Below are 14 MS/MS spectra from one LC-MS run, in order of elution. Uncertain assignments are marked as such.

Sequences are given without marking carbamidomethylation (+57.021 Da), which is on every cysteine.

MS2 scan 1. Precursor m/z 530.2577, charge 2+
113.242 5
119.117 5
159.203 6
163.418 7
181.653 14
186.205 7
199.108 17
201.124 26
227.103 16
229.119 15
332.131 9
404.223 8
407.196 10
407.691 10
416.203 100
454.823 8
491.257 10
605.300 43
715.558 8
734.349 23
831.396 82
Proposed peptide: VEPENSASAR
How sure: confident
Assigned peaks: [(199.108, "int. EP-CO"), (201.124, "a2"), (227.103, "int. EP"), (229.119, "b2"), (404.223, "y4"), (407.196, "y8-H2O^2"), (407.691, "y8-NH3^2"), (416.203, "y8^2"), (491.257, "y5"), (605.300, "y6"), (734.349, "y7"), (831.396, "y8")]

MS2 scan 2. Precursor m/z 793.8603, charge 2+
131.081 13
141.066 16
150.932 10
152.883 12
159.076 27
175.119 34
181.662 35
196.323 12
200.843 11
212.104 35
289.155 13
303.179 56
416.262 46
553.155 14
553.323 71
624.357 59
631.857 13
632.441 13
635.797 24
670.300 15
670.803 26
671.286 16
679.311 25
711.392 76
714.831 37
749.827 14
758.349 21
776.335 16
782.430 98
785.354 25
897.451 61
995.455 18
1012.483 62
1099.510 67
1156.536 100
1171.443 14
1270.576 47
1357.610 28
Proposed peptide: ASASNGSDDASAHIQR
How sure: confident
Assigned peaks: [(131.081, "a2"), (141.066, "b2-H2O"), (159.076, "b2"), (175.119, "y1"), (212.104, "b3-H2O"), (303.179, "y2"), (416.262, "y3"), (553.323, "y4"), (624.357, "y5"), (635.797, "y12^2"), (670.300, "y13-H2O^2"), (670.803, "y13-NH3^2"), (679.311, "y13^2"), (711.392, "y6"), (714.831, "y14^2"), (749.827, "y15-NH3^2"), (758.349, "y15^2"), (782.430, "y7"), (785.354, "prec-NH3^2"), (897.451, "y8"), (995.455, "y9-NH3"), (1012.483, "y9"), (1099.510, "y10"), (1156.536, "y11"), (1270.576, "y12"), (1357.610, "y13")]

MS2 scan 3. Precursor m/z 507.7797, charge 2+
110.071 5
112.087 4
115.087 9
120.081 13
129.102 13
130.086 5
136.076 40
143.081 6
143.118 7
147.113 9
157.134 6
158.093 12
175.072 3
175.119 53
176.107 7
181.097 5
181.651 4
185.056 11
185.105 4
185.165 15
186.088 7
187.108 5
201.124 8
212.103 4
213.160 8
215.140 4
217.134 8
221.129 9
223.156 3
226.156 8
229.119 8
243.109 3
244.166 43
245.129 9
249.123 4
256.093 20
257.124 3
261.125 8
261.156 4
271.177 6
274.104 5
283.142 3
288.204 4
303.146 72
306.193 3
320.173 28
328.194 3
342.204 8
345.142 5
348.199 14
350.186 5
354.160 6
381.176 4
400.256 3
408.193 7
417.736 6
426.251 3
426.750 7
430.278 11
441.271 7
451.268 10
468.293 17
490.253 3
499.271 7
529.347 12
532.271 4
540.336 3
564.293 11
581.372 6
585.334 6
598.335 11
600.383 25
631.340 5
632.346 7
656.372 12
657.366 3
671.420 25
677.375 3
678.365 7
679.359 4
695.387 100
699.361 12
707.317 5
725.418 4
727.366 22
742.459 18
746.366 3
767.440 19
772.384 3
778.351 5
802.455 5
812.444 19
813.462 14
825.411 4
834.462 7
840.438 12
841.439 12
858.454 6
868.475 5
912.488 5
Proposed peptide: YRPFYLR
How sure: confident
Assigned peaks: [(112.087, "imm R-NH3"), (120.081, "imm F"), (136.076, "imm Y"), (158.093, "y1-NH3"), (175.119, "y1"), (217.134, "int. PF-CO"), (245.129, "int. PF"), (271.177, "y2-NH3"), (288.204, "y2"), (303.146, "b2-NH3"), (320.173, "b2"), (348.199, "y5^2"), (408.193, "int. PFY"), (417.736, "y6-NH3^2"), (426.251, "y6^2"), (451.268, "y3"), (499.271, "prec-NH3^2"), (564.293, "b4"), (598.335, "y4"), (678.365, "y5-NH3"), (695.387, "y5"), (699.361, "a5"), (727.366, "b5"), (812.444, "a6"), (834.462, "y6-NH3"), (840.438, "b6"), (841.439, "b6 isotope")]

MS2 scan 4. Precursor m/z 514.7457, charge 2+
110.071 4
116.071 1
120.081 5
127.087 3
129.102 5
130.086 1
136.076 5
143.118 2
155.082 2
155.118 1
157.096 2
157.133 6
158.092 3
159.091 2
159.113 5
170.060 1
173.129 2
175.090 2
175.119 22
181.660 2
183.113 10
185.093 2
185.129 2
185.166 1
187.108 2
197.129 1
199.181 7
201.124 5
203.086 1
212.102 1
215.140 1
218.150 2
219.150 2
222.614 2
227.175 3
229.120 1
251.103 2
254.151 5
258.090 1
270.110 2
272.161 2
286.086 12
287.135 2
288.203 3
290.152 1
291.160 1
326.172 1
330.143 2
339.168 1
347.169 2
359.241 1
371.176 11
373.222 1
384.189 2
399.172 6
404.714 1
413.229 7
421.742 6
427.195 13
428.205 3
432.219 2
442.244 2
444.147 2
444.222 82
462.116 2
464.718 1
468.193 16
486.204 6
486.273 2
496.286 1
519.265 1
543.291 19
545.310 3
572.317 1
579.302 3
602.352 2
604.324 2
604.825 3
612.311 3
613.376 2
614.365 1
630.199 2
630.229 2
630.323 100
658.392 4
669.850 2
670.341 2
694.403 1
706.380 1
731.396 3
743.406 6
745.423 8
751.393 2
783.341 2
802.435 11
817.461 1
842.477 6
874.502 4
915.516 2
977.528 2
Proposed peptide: MQPEVPGDR
How sure: possible
Competing matches: MQPEPVGDR (unlikely)
Assigned peaks for the leading candidate: [(158.092, "y1-NH3"), (175.119, "y1"), (222.614, "y4^2"), (254.151, "int. VPG"), (270.110, "int. PGD"), (326.172, "int. PEV"), (330.143, "y3-NH3"), (347.169, "y3"), (427.195, "y4-NH3"), (444.222, "y4"), (468.193, "b4-H2O"), (486.204, "b4"), (543.291, "y5")]
Further peaks fit a co-eluting peptide: LLAEGGLIDK, charge 2, m/z 514.80; its peaks: b2 227.175, y6 602.352, y7 731.396, y8 802.435, y9 915.516

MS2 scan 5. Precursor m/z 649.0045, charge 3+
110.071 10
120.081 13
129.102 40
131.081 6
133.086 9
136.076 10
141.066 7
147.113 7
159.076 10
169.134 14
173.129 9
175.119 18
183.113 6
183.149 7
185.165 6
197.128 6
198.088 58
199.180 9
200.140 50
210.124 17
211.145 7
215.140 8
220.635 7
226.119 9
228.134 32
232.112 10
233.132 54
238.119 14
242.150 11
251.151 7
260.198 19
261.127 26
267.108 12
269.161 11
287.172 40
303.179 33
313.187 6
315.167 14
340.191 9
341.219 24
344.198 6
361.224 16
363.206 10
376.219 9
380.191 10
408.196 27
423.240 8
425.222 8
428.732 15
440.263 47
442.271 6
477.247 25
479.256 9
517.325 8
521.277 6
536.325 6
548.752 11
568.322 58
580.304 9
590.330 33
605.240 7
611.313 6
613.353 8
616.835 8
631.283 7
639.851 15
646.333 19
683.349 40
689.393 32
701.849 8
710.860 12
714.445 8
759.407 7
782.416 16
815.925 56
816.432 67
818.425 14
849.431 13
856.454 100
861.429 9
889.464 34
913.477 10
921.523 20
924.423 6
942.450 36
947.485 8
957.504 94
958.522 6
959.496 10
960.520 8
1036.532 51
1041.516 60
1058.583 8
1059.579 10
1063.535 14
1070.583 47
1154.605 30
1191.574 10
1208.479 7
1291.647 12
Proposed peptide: ASGVPIEHIVCVDGAPPAR
How sure: confident
Assigned peaks: [(110.071, "imm H"), (131.081, "a2"), (141.066, "b2-H2O"), (159.076, "b2"), (175.119, "y1"), (198.088, "b3-H2O"), (220.635, "y4^2"), (226.119, "int. GAP"), (287.172, "a4"), (315.167, "b4"), (380.191, "int. IEH"), (423.240, "y4-NH3"), (440.263, "y4"), (477.247, "int. PIEH"), (568.322, "y6"), (590.330, "int. PIEHI"), (646.333, "y12^2"), (683.349, "y7"), (701.849, "y13-H2O^2"), (710.860, "y13^2"), (782.416, "y8"), (815.925, "y15^2"), (816.432, "y15^2 isotope"), (856.454, "y16-H2O^2"), (942.450, "y9"), (1041.516, "y10"), (1154.605, "y11")]
Further peaks fit a co-eluting peptide: NLITPELVDQR, charge 2, m/z 649.36; its peaks: b2 228.134, y2 303.179, b3 341.219, y6 759.407, y8 957.504, y9 1070.583

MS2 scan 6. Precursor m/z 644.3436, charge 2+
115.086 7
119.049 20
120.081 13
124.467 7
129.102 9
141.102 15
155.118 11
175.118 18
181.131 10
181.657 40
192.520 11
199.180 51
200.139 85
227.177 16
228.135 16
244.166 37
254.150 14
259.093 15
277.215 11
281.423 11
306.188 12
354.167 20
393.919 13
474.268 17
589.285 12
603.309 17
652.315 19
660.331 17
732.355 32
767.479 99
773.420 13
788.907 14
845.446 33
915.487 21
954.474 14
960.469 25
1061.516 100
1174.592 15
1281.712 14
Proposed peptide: LLTDLEEIGER
How sure: confident
Assigned peaks: [(175.118, "y1"), (199.180, "a2"), (227.177, "b2"), (474.268, "y4"), (603.309, "y5"), (732.355, "y6"), (845.446, "y7"), (960.469, "y8"), (1061.516, "y9"), (1174.592, "y10")]

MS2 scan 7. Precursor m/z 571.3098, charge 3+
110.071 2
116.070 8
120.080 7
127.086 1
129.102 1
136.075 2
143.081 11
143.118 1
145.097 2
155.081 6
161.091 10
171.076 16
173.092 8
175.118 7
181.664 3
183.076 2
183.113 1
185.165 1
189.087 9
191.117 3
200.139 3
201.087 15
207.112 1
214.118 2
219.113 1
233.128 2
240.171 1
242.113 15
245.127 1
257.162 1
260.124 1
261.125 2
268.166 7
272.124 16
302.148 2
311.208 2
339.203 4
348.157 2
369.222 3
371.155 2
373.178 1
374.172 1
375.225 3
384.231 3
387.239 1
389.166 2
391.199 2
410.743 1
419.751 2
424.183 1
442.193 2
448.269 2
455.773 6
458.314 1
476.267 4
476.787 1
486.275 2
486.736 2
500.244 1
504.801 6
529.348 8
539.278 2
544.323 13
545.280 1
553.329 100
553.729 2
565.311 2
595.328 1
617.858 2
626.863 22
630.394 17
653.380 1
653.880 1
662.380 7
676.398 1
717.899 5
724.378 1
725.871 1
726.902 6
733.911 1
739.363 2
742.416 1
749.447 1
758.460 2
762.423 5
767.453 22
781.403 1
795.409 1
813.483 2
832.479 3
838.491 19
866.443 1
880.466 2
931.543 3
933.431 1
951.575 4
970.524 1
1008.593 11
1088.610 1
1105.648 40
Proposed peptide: STAEAFPGLAHTAALVR
How sure: confident
Assigned peaks: [(110.071, "imm H"), (120.080, "imm F"), (127.086, "int. PG-CO"), (143.081, "int. AA"), (145.097, "int. TA-CO"), (155.081, "int. PG"), (161.091, "a2"), (171.076, "b2-H2O"), (173.092, "int. TA"), (175.118, "y1"), (183.076, "int. AE-H2O"), (189.087, "b2"), (191.117, "int. AF-CO"), (201.087, "int. AE"), (219.113, "int. AF"), (242.113, "b3-H2O"), (245.127, "int. FP"), (257.162, "y2-NH3"), (260.124, "b3"), (268.166, "int. PGL"), (272.124, "int. AEA"), (302.148, "int. FPG"), (339.203, "int. PGLA"), (348.157, "int. EAF"), (371.155, "b4-H2O"), (375.225, "y7-H2O^2"), (384.231, "y7^2"), (389.166, "b4"), (410.743, "y8-H2O^2"), (419.751, "y8^2"), (442.193, "b5-H2O"), (458.314, "y4"), (504.801, "y10^2"), (529.348, "y5"), (544.323, "y11-H2O^2"), (553.329, "y11^2"), (565.311, "prec-H2O^3"), (617.858, "y12-H2O^2"), (626.863, "y12^2"), (630.394, "y6"), (653.380, "y13-H2O^2"), (653.880, "y13-H2O^2 isotope"), (662.380, "y13^2"), (717.899, "y14-H2O^2"), (726.902, "y14^2"), (749.447, "y7-H2O"), (762.423, "y15^2"), (767.453, "y7"), (838.491, "y8"), (951.575, "y9"), (1008.593, "y10"), (1105.648, "y11")]

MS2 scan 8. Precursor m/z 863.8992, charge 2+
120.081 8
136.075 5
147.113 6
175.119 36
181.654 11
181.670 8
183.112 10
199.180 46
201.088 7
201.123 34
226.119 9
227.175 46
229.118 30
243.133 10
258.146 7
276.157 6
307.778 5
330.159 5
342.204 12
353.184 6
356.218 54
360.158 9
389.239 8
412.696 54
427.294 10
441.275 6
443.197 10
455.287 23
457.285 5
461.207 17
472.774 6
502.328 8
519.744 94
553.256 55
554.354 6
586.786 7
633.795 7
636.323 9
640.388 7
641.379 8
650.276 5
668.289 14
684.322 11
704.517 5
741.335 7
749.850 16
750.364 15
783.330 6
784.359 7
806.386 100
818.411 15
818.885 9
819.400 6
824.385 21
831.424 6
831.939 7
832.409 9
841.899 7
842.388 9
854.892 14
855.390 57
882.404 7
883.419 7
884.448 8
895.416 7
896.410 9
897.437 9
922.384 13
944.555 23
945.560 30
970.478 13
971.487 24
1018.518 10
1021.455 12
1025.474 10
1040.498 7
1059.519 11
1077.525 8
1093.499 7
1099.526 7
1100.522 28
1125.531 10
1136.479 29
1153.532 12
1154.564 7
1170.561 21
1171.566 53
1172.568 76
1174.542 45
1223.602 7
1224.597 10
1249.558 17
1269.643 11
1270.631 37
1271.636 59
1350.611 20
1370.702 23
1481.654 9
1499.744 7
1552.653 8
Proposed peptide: DLMTLDVDRDCFAR
How sure: confident
Assigned peaks: [(120.081, "imm F"), (175.119, "y1"), (201.123, "a2"), (229.118, "b2"), (360.158, "b3"), (443.197, "b4-H2O"), (461.207, "b4"), (519.744, "y8^2"), (553.256, "y4"), (633.795, "y10^2"), (650.276, "y5-H2O"), (668.289, "y5"), (684.322, "y11^2"), (741.335, "b12^2"), (749.850, "y12^2"), (806.386, "y13^2"), (824.385, "y6"), (854.892, "prec-H2O^2"), (855.390, "prec-NH3^2"), (922.384, "y7-NH3"), (1021.455, "y8-NH3"), (1059.519, "b9"), (1136.479, "y9-NH3"), (1174.542, "b10"), (1249.558, "y10-NH3"), (1350.611, "y11-NH3"), (1481.654, "b12"), (1552.653, "b13")]
Further peaks fit a co-eluting peptide: LLEVVAESDEHLLEK, charge 2, m/z 862.46; its peaks: y1 147.113, b2 227.175, y2 276.157, b3 356.218, y3 389.239, b4 455.287, b5 554.354, y9 1099.526, y10 1170.561

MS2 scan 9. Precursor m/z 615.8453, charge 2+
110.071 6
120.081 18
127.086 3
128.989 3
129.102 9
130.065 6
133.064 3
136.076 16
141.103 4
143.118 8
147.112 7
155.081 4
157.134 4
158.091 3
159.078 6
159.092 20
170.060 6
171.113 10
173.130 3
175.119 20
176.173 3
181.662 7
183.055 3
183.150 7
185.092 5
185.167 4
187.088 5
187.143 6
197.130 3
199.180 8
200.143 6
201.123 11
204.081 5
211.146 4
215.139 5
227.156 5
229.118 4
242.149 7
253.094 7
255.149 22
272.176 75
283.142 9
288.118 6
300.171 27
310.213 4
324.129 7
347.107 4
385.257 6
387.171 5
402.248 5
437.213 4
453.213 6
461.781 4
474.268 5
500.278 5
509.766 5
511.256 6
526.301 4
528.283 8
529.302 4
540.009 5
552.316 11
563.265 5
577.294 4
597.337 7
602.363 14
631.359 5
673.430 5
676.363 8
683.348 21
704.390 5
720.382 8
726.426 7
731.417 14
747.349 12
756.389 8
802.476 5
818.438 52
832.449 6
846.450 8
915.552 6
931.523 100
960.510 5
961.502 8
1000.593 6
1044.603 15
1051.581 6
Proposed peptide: WIISESILNR
How sure: confident
Assigned peaks: [(158.091, "y1-NH3"), (159.092, "imm W"), (173.130, "int. IS-CO"), (175.119, "y1"), (201.123, "int. IS"), (272.176, "a2"), (300.171, "b2"), (385.257, "a3"), (402.248, "y3"), (602.363, "y5"), (818.438, "y7"), (931.523, "y8"), (1044.603, "y9")]

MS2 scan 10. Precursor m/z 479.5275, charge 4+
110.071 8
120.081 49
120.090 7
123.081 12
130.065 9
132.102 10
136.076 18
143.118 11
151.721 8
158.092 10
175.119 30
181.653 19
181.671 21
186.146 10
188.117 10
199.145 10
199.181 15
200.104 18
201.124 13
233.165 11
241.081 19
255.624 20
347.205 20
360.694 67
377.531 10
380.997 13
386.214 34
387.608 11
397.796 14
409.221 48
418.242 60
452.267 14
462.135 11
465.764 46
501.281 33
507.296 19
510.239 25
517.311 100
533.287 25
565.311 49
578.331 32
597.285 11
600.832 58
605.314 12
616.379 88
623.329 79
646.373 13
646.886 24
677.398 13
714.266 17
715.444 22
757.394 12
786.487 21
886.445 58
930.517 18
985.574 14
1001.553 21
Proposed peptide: RHDTLPPIAQAVVVAATR
How sure: confident
Assigned peaks: [(110.071, "imm H"), (158.092, "y1-NH3"), (175.119, "y1"), (199.145, "int. VV"), (200.104, "int. AQ"), (255.624, "b4^2"), (347.205, "y3"), (360.694, "b6^2"), (409.221, "b7^2"), (418.242, "y4"), (465.764, "b8^2"), (501.281, "b9^2"), (507.296, "int. PPIAQ"), (510.239, "b4"), (517.311, "y5"), (565.311, "b10^2"), (578.331, "int. PPIAQA"), (600.832, "b11^2"), (605.314, "b5-H2O"), (616.379, "y6"), (623.329, "b5"), (646.886, "y13^2"), (715.444, "y7"), (786.487, "y8"), (930.517, "b8"), (985.574, "y10"), (1001.553, "b9")]

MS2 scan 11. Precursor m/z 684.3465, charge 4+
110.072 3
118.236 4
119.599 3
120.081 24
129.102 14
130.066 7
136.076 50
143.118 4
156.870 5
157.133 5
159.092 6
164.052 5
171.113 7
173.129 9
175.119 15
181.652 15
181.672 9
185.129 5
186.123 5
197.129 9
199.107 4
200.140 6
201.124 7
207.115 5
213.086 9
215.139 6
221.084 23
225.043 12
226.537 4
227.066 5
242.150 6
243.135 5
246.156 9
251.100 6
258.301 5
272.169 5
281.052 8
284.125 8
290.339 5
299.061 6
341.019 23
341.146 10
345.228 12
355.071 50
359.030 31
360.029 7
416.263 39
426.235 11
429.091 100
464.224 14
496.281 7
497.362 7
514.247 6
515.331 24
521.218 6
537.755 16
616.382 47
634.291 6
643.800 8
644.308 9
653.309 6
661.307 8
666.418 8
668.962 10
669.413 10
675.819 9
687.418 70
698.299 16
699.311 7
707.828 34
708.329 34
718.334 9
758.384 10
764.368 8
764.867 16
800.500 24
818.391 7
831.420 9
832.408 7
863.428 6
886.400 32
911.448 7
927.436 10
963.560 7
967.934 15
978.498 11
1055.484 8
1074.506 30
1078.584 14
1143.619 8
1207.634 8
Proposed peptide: AKEHTAM[Oxidation]AAFPDAGIEDYLATVAVAR
How sure: confident
Assigned peaks: [(110.072, "imm H"), (120.081, "imm F"), (136.076, "imm Y"), (143.118, "int. GI-CO"), (157.133, "int. LA-CO"), (171.113, "int. GI"), (173.129, "int. TV-CO"), (175.119, "y1"), (185.129, "int. LA"), (200.140, "b2"), (201.124, "int. TV"), (213.086, "int. PD"), (215.139, "int. IE-CO"), (242.150, "int. AGI"), (243.135, "int. IE"), (246.156, "y2"), (284.125, "int. PDA"), (341.146, "int. PDAG"), (345.228, "y3"), (416.263, "y4"), (464.224, "b9^2"), (515.331, "y5"), (537.755, "b10^2"), (616.382, "y6"), (643.800, "b12^2"), (669.413, "y7-H2O"), (687.418, "y7"), (699.311, "b14-NH3^2"), (707.828, "b14^2"), (708.329, "b14^2 isotope"), (764.368, "b15^2"), (800.500, "y8"), (886.400, "b17^2"), (927.436, "b9"), (963.560, "y9"), (967.934, "b18^2"), (1074.506, "b10"), (1078.584, "y10"), (1207.634, "y11")]

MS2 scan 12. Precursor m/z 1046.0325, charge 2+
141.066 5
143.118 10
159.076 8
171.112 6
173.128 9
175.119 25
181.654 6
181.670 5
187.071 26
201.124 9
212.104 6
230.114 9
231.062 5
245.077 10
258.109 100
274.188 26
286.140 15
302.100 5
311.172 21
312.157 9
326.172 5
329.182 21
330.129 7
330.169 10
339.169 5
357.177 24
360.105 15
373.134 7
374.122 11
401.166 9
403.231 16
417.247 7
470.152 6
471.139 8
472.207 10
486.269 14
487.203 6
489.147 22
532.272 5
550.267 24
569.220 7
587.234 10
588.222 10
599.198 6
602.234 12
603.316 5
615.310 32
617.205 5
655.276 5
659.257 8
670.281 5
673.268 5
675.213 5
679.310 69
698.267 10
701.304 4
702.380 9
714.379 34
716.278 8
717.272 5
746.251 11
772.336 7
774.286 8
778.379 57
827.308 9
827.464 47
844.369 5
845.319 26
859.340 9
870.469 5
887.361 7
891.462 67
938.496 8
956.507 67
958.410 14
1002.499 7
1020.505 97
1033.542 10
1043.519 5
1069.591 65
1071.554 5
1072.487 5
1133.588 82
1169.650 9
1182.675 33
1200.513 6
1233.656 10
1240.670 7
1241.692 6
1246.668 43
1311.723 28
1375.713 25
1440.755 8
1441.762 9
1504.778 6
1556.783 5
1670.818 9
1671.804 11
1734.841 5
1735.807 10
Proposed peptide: TVEVTADAASIM[Oxidation]AIVADIER
How sure: probable
Assigned peaks: [(173.128, "a2"), (175.119, "y1"), (201.124, "b2"), (312.157, "b3-H2O"), (330.169, "b3"), (417.247, "y3"), (532.272, "y4"), (603.316, "y5"), (702.380, "y6"), (1033.542, "y9"), (1169.650, "y11-CH4SO"), (1233.656, "y11"), (1311.723, "y13-CH4SO"), (1375.713, "y13")]
Further peaks fit a co-eluting peptide: ADAVDDEELLELVEM[Oxidation]EVR, charge 2, m/z 1046.00; its peaks: b2 187.071, b3 258.109, y2 274.188, b4 357.177, y3 403.231, b5 472.207, y4 550.267, b6 587.234, y5 679.310, b7 716.278, y6 778.379, b8 845.319, y7 891.462, y8 1020.505, y9 1133.588, y10 1246.668

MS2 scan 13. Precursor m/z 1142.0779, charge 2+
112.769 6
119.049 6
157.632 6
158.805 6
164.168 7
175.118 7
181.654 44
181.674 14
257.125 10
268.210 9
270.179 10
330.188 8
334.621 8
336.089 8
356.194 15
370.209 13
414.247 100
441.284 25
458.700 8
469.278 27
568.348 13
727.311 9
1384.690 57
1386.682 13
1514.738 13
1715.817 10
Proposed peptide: AGAVGLVMAEPLTYFFSDPAAR
How sure: probable
Assigned peaks: [(175.118, "y1"), (356.194, "b5"), (414.247, "y4"), (441.284, "a6"), (469.278, "b6"), (568.348, "b7"), (1384.690, "y12"), (1715.817, "y15")]

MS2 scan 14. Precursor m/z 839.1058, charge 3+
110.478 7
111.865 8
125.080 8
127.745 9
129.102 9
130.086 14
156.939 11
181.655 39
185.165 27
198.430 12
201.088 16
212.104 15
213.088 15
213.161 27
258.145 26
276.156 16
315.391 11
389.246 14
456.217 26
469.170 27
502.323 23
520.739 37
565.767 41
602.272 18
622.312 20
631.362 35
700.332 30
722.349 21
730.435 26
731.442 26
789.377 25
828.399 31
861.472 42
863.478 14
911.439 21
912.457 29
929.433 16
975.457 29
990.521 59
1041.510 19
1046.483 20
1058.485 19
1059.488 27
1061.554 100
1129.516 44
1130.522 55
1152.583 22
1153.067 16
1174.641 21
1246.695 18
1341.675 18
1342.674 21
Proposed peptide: VLPPQDYVGATEAIAEMVELIEK
How sure: probable
Assigned peaks: [(129.102, "y1-H2O"), (130.086, "y1-NH3"), (185.165, "a2"), (213.161, "b2"), (258.145, "y2-H2O"), (276.156, "y2"), (389.246, "y3"), (502.323, "y4"), (631.362, "y5"), (700.332, "int. PPQDYV"), (730.435, "y6"), (861.472, "y7"), (990.521, "y8"), (1061.554, "y9"), (1174.641, "y10"), (1341.675, "b13"), (1342.674, "b13 isotope")]

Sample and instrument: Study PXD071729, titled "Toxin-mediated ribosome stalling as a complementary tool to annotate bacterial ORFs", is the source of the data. The sample derives from Mycobacterium tuberculosis H37Rv. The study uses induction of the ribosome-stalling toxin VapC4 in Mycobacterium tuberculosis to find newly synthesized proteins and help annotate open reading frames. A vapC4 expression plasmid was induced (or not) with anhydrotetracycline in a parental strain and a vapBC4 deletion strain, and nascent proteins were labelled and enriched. Enzyme used for proteolysis: trypsin. Acquisition instrument: Orbitrap Eclipse.